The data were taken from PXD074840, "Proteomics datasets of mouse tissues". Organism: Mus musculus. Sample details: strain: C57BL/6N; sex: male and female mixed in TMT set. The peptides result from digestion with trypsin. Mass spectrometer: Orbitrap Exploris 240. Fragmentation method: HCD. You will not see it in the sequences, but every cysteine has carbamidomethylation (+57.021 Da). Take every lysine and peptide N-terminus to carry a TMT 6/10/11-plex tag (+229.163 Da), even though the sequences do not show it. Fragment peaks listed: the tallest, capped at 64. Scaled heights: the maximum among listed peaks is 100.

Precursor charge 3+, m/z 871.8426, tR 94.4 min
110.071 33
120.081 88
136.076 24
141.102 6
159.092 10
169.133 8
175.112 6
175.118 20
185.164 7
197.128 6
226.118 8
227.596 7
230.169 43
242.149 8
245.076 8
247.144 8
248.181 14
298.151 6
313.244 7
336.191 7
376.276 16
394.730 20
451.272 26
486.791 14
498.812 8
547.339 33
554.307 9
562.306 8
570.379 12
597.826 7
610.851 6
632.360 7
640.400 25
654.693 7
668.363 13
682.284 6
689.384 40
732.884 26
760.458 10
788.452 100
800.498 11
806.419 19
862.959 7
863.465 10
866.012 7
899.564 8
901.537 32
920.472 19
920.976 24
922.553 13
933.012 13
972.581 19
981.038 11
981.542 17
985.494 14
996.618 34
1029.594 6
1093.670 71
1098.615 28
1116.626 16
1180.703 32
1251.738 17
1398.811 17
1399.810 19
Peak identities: 120.081 -> immonium F | 169.133 -> internal PV-CO | 175.118 -> y1 | 197.128 -> internal PV | 230.169 -> intact tag | 242.149 -> internal IAG | 247.144 -> internal VF | 498.812 -> y10++ | 547.339 -> y11++ | 632.360 -> b4 | 689.384 -> b5 | 760.458 -> a6 | 788.452 -> b6 | 800.498 -> y8 | 899.564 -> y9 | 901.537 -> b7 | 972.581 -> b8 | 996.618 -> y10 | 1029.594 -> b9 | 1093.670 -> y11 | 1098.615 -> b10-H2O | 1116.626 -> b10 | 1180.703 -> y12 | 1251.738 -> y13 | 1398.811 -> y14 | 1399.810 -> y14 iso1
Leading candidate: GMLTGVIAGSVFASPPVGSILAAIR
Reliability: 0.90
Modified residues: only the fixed ones; Chemical formula: C116[13C]4H202N29[15N]O32S; Mass error: +5.1 ppm; From protein: Triokinase/FMN cyclase (Tkfc, Q8VC30); Taxon: Mus musculus; Order not fixed by the main ion series: G1-T4, G18-I24